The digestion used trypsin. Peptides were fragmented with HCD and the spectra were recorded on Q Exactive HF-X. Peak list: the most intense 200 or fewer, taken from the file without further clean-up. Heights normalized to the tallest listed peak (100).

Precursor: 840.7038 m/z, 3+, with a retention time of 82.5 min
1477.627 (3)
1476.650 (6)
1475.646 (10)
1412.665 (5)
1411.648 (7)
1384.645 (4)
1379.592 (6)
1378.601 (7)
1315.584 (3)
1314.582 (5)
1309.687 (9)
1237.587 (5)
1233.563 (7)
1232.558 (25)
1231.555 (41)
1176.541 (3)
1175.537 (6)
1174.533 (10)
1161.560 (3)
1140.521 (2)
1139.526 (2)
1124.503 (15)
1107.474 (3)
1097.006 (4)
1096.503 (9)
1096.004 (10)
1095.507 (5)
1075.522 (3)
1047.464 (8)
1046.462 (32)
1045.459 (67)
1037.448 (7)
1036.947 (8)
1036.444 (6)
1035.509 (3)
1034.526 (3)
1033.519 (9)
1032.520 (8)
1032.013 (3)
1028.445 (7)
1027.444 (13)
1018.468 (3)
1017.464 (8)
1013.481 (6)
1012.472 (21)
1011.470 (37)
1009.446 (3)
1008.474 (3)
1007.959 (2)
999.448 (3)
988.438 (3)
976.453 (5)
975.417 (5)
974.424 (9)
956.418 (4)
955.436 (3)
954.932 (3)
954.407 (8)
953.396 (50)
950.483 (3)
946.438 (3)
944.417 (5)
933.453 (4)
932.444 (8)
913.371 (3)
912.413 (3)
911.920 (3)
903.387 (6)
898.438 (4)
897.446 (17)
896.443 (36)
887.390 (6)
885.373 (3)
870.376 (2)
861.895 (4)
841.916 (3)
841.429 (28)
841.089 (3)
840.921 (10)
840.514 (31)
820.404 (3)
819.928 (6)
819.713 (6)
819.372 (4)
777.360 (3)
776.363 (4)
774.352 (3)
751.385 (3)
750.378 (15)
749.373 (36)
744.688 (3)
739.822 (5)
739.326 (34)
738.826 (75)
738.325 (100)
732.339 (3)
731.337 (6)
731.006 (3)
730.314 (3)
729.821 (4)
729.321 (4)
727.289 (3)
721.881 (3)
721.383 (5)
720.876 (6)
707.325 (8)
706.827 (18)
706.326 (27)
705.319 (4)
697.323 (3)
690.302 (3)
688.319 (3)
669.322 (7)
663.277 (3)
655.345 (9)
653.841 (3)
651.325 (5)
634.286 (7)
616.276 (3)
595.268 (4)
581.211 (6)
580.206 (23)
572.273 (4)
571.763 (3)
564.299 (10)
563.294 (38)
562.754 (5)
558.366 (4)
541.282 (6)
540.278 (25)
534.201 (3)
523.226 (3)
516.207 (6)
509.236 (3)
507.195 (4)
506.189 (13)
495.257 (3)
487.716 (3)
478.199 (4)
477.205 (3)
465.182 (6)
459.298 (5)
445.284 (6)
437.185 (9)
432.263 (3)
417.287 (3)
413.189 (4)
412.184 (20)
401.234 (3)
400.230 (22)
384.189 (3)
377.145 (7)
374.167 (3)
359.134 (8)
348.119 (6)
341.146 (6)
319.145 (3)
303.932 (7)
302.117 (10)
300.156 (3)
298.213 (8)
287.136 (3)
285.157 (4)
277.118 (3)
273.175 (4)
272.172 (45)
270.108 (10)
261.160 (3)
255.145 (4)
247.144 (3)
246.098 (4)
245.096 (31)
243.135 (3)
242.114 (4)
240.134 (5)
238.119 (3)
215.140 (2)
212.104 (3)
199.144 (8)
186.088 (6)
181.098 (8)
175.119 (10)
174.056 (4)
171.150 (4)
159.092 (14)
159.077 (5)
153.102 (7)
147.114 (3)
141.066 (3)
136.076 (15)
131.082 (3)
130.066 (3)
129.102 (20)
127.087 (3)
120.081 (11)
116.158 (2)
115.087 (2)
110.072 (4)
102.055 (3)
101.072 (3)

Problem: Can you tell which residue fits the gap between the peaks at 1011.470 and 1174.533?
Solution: That is a gap of 163.063, so it matches tyrosine (Y) (residue mass 163.063).

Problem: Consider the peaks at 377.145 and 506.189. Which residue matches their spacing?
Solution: Subtraction gives 129.044, which matches the residue mass of glutamate (E) (129.043).

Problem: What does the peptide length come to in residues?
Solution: Length: 21 residues.

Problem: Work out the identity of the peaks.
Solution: y1 +R at 175.119, y2 +P at 272.172, y3 +Q at 400.230, y4 +Y at 563.294, y5 +W at 749.373, y6 +F at 896.443, y7 +D at 1011.470, y8 +Y at 1174.533, y9 +G at 1231.555, y9(2+) at 616.276, y10 +M(ox) at 1378.601, y11 +P at 1475.646, y11(2+) at 738.325, y17(2+) at 1007.959, b2 +GT at 159.077, b3 +W(diox) at 377.145, b4 +E at 506.189, b5 +K at 634.286, b6 +P at 731.337, b8 +GD at 903.387, b9 +A at 974.424, b9(2+) at 487.716, b10 +A at 1045.459, b11(2+) +P at 571.763, y2-NH3 at 255.145, y11-CH4SO at 1411.648, y11-CH4SO(2+) at 706.326, y11-H2O(2+) at 729.321, y17-NH3(2+) at 999.448, b2-H2O at 141.066, b3-H2O at 359.134, b8-H2O at 885.373, b9-H2O at 956.418, b10-H2O at 1027.444, b11-H2O at 1124.503, b11-H2O(2+) at 562.754, a2 at 131.082, a10 at 1017.464, precursor-CH4SO(3+) at 819.372, int AAP at 240.134, int PM(ox) at 245.096, int PGD at 270.108, int PM(ox)G at 302.117, int PGDA at 341.146, int W(diox)E at 348.119, int PGDAA at 412.184, int PM(ox)GY at 465.182, int PGDAAP at 509.236, int PM(ox)GYD at 580.206, imm(Q) at 101.072, imm(E) at 102.055, imm(F) at 120.081, imm(Y) at 136.076, imm(W) at 159.092, int PM(ox) isotope at 246.098, y2 isotope at 273.175, y3 isotope at 401.234, int PGDAA isotope at 413.189, b4 isotope at 507.195, y4 isotope at 564.299, int PM(ox)GYD isotope at 581.211, y11-CH4SO(2+) isotope at 706.827, y11-CH4SO(2+) 2nd isotope at 707.325, y11-H2O(2+) isotope at 729.821, b6 isotope at 732.339, y11(2+) isotope at 738.826, y11(2+) 2nd isotope at 739.326, y11(2+) 3rd isotope at 739.822, y5 isotope at 750.378, y5 2nd isotope at 751.385, precursor-CH4SO(3+) isotope at 819.713, y6 isotope at 897.446, y7 isotope at 1012.472, y7 2nd isotope at 1013.481, a10 isotope at 1018.468, b10-H2O isotope at 1028.445, b10 isotope at 1046.462, b10 2nd isotope at 1047.464, y8 isotope at 1175.537, y8 2nd isotope at 1176.541, y9 isotope at 1232.558, y9 2nd isotope at 1233.563, y10 isotope at 1379.592, y11 isotope at 1476.650

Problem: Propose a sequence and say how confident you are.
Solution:
  GTW(diox)EKPGDAAPM(ox)GYDFWYQPR (90%)

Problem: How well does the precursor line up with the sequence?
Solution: We calculate m/z 840.7023, so the error is +1.7 ppm.

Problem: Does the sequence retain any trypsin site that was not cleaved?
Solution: No.

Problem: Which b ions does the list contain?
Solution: b2, b3, b4, b5, b6, b8, b9, b10 and b11.

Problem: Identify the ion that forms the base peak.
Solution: Ion: y11(2+). m/z: 738.325. Corresponds to the last 11 residues (PMGYDFWYQPR), charge 2+.